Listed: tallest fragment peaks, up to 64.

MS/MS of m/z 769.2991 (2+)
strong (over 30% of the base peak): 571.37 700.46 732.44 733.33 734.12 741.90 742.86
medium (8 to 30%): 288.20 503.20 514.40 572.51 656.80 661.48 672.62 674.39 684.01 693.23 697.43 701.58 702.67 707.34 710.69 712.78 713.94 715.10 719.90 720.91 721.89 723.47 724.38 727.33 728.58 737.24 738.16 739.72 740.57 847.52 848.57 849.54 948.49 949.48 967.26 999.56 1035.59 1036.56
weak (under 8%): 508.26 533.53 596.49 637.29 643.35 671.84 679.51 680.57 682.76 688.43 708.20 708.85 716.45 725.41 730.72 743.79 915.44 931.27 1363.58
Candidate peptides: {"SGDY[Phospho]STM[Oxidation]EGPELR": "98%"}
Chemical formula: C59H93N16O28PS
Precursor mass error: +2.1 ppm
Intensity explained: 28%
Bonds covered: 9 of 12
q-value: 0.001
Protein match: Rho GTPase-activating protein 39 (ARHGAP39, Q9C0H5)
Residues: 445-457
Taxon: Homo sapiens
Precursor neutral mass: 1536.584 Da
Order not fixed by the main ion series: S1-G2, D3-Y4, P10-E11
Identified fragments:
y2: 288.20
b4: 503.20
y4: 514.40
y5: 571.37
y5 isotope: 572.51
y11-H2O^2: 688.43
y11^2: 697.43
y6: 700.46
y6 isotope: 701.58
y7: 847.52
y8: 948.49
y8 isotope: 949.48
b8: 967.26
y9: 1035.59
y9 isotope: 1036.56
b12: 1363.58

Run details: Biological source: Homo sapiens. Experimental condition: strain: HEK293 SHP2 knockout; material: cells; genotype: wild-type SHP2; treatment: EGF; extract: global, PT66 phosphotyrosine antibody and PolyMAC enrichment. Protein digestion was performed with trypsin. The fragmentation method was CID, and the measurements were made on LTQ Orbitrap Velos. Fragment tolerance: 0.5 m/z.